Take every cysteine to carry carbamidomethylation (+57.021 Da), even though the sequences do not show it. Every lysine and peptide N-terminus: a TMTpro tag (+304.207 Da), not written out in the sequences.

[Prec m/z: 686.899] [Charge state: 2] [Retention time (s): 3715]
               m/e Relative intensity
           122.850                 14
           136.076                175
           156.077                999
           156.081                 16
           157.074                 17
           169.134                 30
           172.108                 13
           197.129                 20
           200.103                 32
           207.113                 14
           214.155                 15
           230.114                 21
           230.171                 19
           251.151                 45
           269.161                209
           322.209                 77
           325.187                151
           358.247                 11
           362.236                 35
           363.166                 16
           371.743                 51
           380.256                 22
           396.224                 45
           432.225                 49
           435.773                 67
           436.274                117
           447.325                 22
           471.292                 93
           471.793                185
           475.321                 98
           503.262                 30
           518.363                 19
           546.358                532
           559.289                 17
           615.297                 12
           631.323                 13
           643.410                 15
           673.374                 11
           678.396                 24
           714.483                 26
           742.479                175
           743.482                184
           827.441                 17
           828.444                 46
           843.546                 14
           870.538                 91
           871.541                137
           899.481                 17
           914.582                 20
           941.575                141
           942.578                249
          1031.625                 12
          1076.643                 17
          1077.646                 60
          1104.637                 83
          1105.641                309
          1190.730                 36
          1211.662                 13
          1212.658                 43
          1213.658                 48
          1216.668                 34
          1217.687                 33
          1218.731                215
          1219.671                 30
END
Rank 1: GLAPVQAYLH [99%]
Chemical formula: C58[13C]7H102N14[15N]2O16
Calculated mass: 1371.7835 Da
Matched intensity: 58%
Bond coverage: 9 of 9
Stretches of unproven order: none
Peak labels: 136.076 imm. Y | 156.077 y1 | 169.134 internal-PV-CO | 172.108 internal-QA-CO | 197.129 internal-PV | 200.103 internal-QA | 251.151 y2-H2O | 269.161 y2 | 325.187 internal-PVQ | 362.236 b1 | 363.166 internal-QAY | 396.224 internal-APVQ | 432.225 y3 | 447.325 a2 | 475.321 b2 | 503.262 y4 | 518.363 a3 | 546.358 b3 | 559.289 internal-PVQAY | 631.323 y5 | 643.410 b4 | 714.483 a5 | 742.479 b5 | 827.441 y7 | 870.538 b6 | 941.575 b7 | 1076.643 a8 | 1104.637 b8

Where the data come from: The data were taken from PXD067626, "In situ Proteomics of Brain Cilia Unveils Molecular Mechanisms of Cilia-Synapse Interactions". The biological source of the sample is Mus musculus. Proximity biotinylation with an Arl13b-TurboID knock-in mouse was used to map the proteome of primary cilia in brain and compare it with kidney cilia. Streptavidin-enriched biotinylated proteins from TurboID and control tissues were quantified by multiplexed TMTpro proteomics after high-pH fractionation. Sample conditions: extract: streptavidin-enriched biotinylated proteins; fraction: fraction 6. Proteolysis was carried out with trypsin. The data were collected using HCD fragmentation.